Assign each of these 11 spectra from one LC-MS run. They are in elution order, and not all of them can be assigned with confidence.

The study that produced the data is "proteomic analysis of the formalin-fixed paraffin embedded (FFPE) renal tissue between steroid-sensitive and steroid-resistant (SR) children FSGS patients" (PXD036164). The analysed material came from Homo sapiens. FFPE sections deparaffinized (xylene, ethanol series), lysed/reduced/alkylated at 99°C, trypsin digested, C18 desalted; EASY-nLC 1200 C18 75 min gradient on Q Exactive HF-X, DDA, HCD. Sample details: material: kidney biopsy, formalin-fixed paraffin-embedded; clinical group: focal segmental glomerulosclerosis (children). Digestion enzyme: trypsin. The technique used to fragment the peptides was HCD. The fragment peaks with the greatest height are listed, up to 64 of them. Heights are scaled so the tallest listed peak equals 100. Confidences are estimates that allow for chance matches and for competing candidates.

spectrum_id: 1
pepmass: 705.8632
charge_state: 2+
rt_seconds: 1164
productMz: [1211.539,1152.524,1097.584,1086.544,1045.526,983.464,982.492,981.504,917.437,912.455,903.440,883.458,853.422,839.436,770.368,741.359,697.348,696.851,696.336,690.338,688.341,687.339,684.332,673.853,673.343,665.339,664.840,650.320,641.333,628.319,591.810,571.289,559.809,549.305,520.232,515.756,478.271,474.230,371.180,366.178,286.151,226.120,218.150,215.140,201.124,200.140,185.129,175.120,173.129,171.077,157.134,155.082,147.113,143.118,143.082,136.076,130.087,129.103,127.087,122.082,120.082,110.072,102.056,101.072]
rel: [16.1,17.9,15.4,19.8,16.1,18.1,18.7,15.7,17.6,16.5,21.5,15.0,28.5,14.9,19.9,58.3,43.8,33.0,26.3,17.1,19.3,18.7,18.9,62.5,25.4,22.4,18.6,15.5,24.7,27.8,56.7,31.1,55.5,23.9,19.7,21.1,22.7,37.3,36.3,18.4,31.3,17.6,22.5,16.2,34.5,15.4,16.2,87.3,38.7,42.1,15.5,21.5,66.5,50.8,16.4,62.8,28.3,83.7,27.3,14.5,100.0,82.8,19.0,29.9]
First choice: no peptide assigned

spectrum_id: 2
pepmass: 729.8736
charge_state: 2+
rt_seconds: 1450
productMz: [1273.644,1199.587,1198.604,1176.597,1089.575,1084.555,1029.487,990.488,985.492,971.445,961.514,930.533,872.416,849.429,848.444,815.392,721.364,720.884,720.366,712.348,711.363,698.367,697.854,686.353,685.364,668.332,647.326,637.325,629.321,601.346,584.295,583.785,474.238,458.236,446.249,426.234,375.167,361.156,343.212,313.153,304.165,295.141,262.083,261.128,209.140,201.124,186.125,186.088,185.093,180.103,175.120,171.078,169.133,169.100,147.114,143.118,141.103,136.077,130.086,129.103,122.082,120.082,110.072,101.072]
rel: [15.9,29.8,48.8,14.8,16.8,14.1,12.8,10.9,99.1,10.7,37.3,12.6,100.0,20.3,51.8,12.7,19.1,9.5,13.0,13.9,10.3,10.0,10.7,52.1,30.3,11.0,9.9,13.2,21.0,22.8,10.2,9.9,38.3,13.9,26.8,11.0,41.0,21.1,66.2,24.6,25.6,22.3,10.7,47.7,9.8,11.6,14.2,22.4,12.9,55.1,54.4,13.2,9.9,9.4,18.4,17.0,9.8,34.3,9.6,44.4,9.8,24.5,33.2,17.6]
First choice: IM(+15.99)NVIGEPID(+57.02)ER
Certainty: 60%
Other contenders: IM(+15.99)NVIGE(+57.02)PIDER - 5%; another sequence or form - 35%
Peak annotations (best match): {"y1 +R": 175.120, "y2 +E": 304.165, "y5 +PID(+57.02)": 686.353, "y6 +E": 815.392, "y7 +G": 872.416, "y8 +I": 985.492, "y9 +V": 1084.555, "y10 +N": 1198.604, "b2 +IM(+15.99)": 261.128, "b3 +N": 375.167, "b4 +V": 474.238, "y5-H2O": 668.332, "prec-NH3²⁺": 721.364, "internal M(+15.99)NV": 361.156}

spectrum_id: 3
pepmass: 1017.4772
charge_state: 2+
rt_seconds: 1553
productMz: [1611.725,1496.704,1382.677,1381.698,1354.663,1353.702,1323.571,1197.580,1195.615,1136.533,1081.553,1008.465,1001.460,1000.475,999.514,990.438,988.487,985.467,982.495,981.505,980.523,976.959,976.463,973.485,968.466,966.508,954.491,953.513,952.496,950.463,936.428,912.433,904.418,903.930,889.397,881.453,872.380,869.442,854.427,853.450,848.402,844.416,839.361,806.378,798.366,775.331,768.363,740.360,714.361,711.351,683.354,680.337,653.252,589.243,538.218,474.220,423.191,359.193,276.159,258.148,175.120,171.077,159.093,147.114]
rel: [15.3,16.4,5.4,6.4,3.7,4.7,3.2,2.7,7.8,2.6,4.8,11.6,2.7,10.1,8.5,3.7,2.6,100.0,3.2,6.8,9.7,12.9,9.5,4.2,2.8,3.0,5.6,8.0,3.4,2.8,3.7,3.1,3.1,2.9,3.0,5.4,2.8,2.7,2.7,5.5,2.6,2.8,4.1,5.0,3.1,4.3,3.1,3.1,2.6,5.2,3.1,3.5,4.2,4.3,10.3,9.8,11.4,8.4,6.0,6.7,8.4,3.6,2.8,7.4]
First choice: (+57.02)-YPIEHGIITNWDDM(+15.99)EK
Certainty: 50%
Other contenders: YPIEH(+57.02)GIITNWDDM(+15.99)EK - 15%; another sequence or form - 35%
Peak annotations (best match): {"y1 +K": 147.114, "y2 +E": 276.159, "y3 +M(+15.99)": 423.191, "y4 +D": 538.218, "y5 +D": 653.252, "b8": 980.523, "b9 +T": 1081.553, "b10 +N": 1195.615, "b11 +W": 1381.698, "b12 +D": 1496.704, "b13 +D": 1611.725, "b13²⁺": 806.378, "y2-H2O": 258.148, "y3-CH4SO": 359.193, "y4-CH4SO": 474.220, "y6-CH4SO": 775.331, "b12-NH3²⁺": 740.360, "a11": 1353.702, "prec-CH4SO²⁺": 985.467, "prec-H2O²⁺": 1008.465, "immonium W": 159.093}

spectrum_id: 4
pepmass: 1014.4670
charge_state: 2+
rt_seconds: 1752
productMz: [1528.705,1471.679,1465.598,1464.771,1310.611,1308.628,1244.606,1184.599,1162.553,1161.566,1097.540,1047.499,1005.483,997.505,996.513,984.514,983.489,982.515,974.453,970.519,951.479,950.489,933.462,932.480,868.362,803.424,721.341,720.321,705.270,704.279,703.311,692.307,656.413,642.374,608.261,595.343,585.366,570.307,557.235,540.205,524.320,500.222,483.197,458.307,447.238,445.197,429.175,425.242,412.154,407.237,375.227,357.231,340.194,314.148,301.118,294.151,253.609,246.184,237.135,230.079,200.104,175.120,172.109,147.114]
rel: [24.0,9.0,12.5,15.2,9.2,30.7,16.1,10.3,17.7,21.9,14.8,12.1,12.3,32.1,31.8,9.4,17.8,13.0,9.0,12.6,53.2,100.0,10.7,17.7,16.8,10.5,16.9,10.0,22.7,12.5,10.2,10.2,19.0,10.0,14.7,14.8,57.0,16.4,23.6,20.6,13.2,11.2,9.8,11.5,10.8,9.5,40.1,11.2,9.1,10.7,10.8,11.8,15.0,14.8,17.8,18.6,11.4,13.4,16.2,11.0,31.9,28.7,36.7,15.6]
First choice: (+57.02)-AANDAGYFNDEM(+15.99)APIEVK
Certainty: 70%
Other contenders: another sequence or form - 30%
Peak annotations: {"y1 +K": 147.114, "y2 +V": 246.184, "y3 +E": 375.227, "y5 +PI": 585.366, "y6 +A": 656.413, "y7 +M(+15.99)": 803.424, "y8 +E": 932.480, "y9 +D": 1047.499, "y10 +N": 1161.566, "y11 +F": 1308.628, "y12 +Y": 1471.679, "y13 +G": 1528.705, "b2 +(+57.02)-AA": 200.104, "b3 +N": 314.148, "b4 +D": 429.175, "b5 +A": 500.222, "b6 +G": 557.235, "b4-NH3": 412.154, "b6-NH3": 540.205, "a2": 172.109, "internal AND": 301.118}

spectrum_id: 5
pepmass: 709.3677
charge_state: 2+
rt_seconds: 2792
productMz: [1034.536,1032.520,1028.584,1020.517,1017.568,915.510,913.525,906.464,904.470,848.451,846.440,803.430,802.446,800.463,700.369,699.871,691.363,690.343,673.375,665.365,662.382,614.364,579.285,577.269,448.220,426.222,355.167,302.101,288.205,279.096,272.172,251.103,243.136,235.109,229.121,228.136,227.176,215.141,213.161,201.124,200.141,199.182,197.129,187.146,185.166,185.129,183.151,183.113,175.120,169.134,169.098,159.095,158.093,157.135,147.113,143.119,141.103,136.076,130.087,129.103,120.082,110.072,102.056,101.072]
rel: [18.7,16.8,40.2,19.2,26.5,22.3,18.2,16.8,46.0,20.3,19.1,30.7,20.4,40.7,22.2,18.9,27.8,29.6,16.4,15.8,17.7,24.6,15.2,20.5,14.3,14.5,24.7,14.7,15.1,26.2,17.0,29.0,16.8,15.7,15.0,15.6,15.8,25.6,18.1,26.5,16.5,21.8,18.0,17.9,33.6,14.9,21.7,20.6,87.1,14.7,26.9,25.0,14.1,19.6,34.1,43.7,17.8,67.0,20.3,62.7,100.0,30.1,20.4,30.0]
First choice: EGDVLTLLESE(+57.02)R
Certainty: 70%
Other contenders: another sequence or form - 30%
Peak annotations: {"y1 +R": 175.120, "y3 +SE(+57.02)": 448.220, "y4 +E": 577.269, "y5 +L": 690.343, "y6 +L": 803.430, "y7 +T": 904.470, "y8 +L": 1017.568, "b3 +EGD": 302.101, "y1-NH3": 158.093, "a1": 102.056, "prec-H2O²⁺": 700.369}

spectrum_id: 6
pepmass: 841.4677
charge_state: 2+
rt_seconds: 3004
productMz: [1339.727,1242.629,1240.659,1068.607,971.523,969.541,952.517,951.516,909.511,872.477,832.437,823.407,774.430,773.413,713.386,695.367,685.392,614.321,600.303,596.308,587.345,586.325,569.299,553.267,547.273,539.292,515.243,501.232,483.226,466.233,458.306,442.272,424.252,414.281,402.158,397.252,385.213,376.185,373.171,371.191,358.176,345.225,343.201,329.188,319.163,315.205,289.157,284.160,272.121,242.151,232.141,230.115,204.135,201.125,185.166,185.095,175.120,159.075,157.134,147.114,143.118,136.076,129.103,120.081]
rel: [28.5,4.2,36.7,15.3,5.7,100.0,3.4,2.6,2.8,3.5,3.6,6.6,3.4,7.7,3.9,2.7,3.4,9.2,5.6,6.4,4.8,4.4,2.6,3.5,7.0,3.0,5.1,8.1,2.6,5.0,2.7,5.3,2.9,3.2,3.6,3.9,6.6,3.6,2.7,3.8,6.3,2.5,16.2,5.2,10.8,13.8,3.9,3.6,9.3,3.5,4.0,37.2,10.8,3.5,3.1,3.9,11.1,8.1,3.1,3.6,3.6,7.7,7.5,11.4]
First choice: TGAIVD(+57.02)VPVGEELLGR
Certainty: 90%
Molecular formula: C73H124N20O25
Precursor error: +9.6 ppm
Share of listed intensity explained: 65%
Species: Homo sapiens
Order taken from the database: T1-G2, G10-E11
Peak annotations: {"y1 +R": 175.120, "y2 +G": 232.141, "y3 +L": 345.225, "y4 +L": 458.306, "y5 +E": 587.345, "y7 +GE": 773.413, "y8 +V": 872.477, "y9 +P": 969.541, "y10 +V": 1068.607, "y11 +D(+57.02)": 1240.659, "y12 +V": 1339.727, "b2 +TG": 159.075, "b3 +A": 230.115, "b4 +I": 343.201, "b5 +V": 442.272, "b6 +D(+57.02)": 614.321, "b7 +V": 713.386, "b9 +PV": 909.511, "y9-H2O": 951.516, "y9-NH3": 952.517, "b5-H2O": 424.252, "b6-H2O": 596.308, "b7-H2O": 695.367, "a4": 315.205, "a6": 586.325, "a7": 685.392, "internal GAI": 242.151, "internal VD(+57.02)V": 371.191}

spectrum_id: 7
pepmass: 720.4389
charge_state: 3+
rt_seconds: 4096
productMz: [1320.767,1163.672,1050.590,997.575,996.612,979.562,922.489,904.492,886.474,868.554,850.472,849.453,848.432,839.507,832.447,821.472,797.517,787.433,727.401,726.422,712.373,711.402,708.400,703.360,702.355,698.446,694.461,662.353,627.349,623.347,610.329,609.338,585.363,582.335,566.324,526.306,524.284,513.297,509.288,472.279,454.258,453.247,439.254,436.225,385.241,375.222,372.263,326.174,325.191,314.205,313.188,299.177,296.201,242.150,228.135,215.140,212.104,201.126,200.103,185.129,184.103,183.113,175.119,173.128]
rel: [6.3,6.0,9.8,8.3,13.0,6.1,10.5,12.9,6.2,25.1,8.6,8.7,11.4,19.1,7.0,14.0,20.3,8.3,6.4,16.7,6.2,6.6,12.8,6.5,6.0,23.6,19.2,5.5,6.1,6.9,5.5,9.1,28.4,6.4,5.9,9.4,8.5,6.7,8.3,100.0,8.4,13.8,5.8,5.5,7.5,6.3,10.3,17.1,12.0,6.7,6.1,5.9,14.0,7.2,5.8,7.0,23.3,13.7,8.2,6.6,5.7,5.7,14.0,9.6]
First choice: VTIAQGGVLPNIQAVLLPK(+100.02)K
Certainty: 90%
Molecular formula: C99H171N25O28
Precursor error: +10.3 ppm
Share of listed intensity explained: 67%
Order taken from the database: V1-T2, P10-N11, K19-K20
Peak annotations: {"y2 +K(+100.02)K": 375.222, "y3 +P": 472.279, "y4 +L": 585.363, "y5 +L": 698.446, "y6 +V": 797.517, "y7 +A": 868.554, "y8 +Q": 996.612, "y11 +PNI": 1320.767, "b2 +VT": 201.126, "b3 +I": 314.205, "b4 +A": 385.241, "b5 +Q": 513.297, "b7 +GG": 627.349, "b8 +V": 726.422, "b9 +L": 839.507, "b11 +PN": 1050.590, "b12 +I": 1163.672, "b2-H2O": 183.113, "b3-H2O": 296.201, "b7-H2O": 609.338, "b7-NH3": 610.329, "b8-H2O": 708.400, "b9-H2O": 821.472, "a2": 173.128, "internal IA": 185.129, "internal AQ": 200.103, "internal PN": 212.104, "internal TI": 215.140, "internal NI": 228.135, "internal IQ": 242.150, "internal IAQ": 313.188, "internal PK(+100.02)": 326.174, "internal LPK(+100.02)": 439.254, "internal PNIQ": 453.247, "internal PNIQA": 524.284}

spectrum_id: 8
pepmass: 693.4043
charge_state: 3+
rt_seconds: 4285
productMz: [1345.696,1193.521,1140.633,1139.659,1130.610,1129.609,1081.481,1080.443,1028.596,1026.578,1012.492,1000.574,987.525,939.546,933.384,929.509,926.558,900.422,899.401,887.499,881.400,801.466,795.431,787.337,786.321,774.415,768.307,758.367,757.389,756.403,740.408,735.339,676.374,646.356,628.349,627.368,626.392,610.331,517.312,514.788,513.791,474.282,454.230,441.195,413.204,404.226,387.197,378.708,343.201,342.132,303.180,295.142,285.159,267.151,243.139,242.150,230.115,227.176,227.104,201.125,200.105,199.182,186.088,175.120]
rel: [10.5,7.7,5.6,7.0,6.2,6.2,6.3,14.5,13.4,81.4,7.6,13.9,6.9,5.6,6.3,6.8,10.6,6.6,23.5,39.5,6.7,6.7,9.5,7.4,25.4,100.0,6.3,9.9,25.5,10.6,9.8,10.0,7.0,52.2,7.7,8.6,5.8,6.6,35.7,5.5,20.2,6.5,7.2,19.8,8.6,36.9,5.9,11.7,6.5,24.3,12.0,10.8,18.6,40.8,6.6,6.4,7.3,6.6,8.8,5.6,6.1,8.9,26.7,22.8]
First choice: ANVIASALAQIPQK(+100.02)VLWR
Certainty: 40%
Other contenders: another sequence or form - 60%
Peak annotations: {"y1 +R": 175.120, "y3 +LW": 474.282, "y5 +K(+100.02)V": 801.466, "y7 +PQ": 1026.578, "y7²⁺": 513.791, "y8 +I": 1139.659, "b2 +AN": 186.088, "b3 +V": 285.159, "internal ASA": 230.115, "internal IASA": 343.201, "internal PQK(+100.02)": 454.230}

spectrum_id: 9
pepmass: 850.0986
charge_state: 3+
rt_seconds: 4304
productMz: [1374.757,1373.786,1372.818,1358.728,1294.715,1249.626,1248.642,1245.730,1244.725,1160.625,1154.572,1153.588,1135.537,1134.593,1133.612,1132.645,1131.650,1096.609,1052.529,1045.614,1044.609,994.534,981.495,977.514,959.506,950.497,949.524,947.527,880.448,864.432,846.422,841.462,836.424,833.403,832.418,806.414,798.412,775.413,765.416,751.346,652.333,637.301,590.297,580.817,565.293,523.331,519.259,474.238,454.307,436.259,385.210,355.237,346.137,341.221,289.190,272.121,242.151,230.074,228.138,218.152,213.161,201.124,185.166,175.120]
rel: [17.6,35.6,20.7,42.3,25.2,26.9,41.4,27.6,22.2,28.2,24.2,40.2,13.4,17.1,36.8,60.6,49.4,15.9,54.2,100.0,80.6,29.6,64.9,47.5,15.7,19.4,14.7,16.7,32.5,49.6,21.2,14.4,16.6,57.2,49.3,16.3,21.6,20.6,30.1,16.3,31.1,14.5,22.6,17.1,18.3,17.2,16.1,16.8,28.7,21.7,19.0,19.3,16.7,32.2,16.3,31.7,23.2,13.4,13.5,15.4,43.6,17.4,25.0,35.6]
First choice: unknown

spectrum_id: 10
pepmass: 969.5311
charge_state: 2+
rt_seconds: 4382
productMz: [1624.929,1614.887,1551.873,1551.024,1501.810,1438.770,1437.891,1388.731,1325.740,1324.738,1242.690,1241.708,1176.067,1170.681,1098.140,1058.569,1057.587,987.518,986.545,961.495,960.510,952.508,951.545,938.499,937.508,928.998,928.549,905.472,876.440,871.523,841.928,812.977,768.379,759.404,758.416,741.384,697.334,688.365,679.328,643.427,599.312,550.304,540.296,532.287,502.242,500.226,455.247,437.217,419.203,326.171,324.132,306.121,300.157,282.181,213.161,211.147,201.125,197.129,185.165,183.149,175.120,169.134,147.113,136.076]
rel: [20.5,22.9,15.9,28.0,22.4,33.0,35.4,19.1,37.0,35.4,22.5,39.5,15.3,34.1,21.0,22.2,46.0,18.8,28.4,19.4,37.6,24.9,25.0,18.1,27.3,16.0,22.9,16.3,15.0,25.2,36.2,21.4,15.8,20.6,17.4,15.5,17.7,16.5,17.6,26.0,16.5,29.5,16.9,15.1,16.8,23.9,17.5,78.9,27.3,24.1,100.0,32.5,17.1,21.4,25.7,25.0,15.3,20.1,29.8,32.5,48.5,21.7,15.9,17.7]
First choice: EH(+57.02)LLM(+15.99)ALADLDELLIR
Certainty: 35%
Other contenders: (+57.02)-EHLLM(+15.99)ALADLDELLIR - 30%; E(+57.02)HLLM(+15.99)ALADLDELLIR - 10%; another sequence or form - 25%
Peak annotations (best match): {"y1 +R": 175.120, "y7": 871.523, "y8 +D": 986.545, "y9 +A": 1057.587, "y10 +L": 1170.681, "y11 +A": 1241.708, "y12 +M(+15.99)": 1388.731, "y13 +L": 1501.810, "y14 +L": 1614.887, "b2 +EH(+57.02)": 324.132, "b3 +L": 437.217, "b4 +L": 550.304, "b5 +M(+15.99)": 697.334, "b6 +A": 768.379, "b8 +LA": 952.508, "b2-H2O": 306.121, "b3-H2O": 419.203, "b4-H2O": 532.287, "b5-H2O": 679.328, "prec-H2O²⁺": 960.510, "internal LAD": 300.157}

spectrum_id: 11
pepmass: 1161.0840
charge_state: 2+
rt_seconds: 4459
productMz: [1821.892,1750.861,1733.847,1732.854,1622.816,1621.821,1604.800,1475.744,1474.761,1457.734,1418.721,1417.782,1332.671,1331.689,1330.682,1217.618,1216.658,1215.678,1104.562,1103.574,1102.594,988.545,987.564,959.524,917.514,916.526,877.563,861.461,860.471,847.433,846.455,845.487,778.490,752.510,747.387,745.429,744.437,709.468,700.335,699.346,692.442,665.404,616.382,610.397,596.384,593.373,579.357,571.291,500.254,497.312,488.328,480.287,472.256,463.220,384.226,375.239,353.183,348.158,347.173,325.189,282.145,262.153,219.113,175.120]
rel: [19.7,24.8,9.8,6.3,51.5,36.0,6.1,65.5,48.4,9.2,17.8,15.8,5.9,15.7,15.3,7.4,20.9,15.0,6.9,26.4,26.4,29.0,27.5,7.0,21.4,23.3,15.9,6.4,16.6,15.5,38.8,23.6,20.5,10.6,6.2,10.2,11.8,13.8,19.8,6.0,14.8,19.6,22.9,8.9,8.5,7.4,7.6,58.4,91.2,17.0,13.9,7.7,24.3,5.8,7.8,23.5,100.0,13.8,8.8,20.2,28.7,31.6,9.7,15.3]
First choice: EVAAFAQ(-17.03)FGSDLDAATQQLLSR
Certainty: 75%
Other contenders: another sequence or form - 25%
Peak annotations: {"y1 +R": 175.120, "y2 +S": 262.153, "y3 +L": 375.239, "y4 +L": 488.328, "y5 +Q": 616.382, "y6 +Q": 744.437, "y7 +T": 845.487, "y8 +A": 916.526, "y9 +A": 987.564, "y10 +D": 1102.594, "y11 +L": 1215.678, "y14 +GSD": 1474.761, "y15 +F": 1621.821, "y16 +Q(-17.03)": 1732.854, "b7": 700.335, "y14-NH3": 1457.734, "y15-NH3": 1604.800, "b3-H2O": 282.145, "b4-H2O": 353.183, "b5-H2O": 500.254, "b6-H2O": 571.291, "internal AF": 219.113, "y15 isotope": 1622.816, "y16 isotope": 1733.847}